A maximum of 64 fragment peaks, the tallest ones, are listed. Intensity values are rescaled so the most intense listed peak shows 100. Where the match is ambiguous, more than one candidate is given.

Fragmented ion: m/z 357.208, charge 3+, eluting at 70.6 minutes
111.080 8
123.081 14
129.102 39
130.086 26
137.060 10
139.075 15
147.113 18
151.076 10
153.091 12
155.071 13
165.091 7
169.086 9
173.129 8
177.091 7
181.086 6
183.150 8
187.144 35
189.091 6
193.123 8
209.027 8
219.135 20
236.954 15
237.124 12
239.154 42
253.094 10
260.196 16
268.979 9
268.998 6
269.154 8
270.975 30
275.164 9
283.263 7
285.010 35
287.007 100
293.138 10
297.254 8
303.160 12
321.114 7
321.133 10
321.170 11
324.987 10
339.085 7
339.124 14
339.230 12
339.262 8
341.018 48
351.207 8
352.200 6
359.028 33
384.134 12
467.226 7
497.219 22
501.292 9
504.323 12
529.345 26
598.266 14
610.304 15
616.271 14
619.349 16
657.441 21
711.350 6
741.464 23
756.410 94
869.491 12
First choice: VTLHDMILK 0.99
Mods: none
Share of listed intensity explained: 30%
From protein: Proteasome activator complex subunit 3 (PSME3, P61289)
Residues: 229-237
Species: Homo sapiens
Observed mass: 1068.602 Da
Residues the ladder does not order: V1-T2
Identified fragments:
147.113  y1
260.196  y2
187.144  y3++
504.323  y4
619.349  y5
756.410  y6
869.491  y7
129.102  y1-H2O
130.086  y1-NH3
173.129  a2
351.207  precursor-H2O+++
352.200  internal-TLH
384.134  internal-HDM
467.226  internal-TLHD
497.219  internal-LHDM

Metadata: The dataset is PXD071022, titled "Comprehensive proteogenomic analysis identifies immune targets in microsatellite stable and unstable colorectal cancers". Sample source (organism): Homo sapiens. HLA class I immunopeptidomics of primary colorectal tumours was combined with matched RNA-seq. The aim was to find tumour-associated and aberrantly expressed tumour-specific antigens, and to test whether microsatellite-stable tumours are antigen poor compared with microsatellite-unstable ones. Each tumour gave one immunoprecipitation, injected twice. Experimental condition: material: primary tumor tissue (colon); clinical group: colorectal adenocarcinoma; extract: HLA class I peptides (W6/32 immunoprecipitation). Protease treatment was omitted before the peptides were measured. MS instrument: Orbitrap Ascend.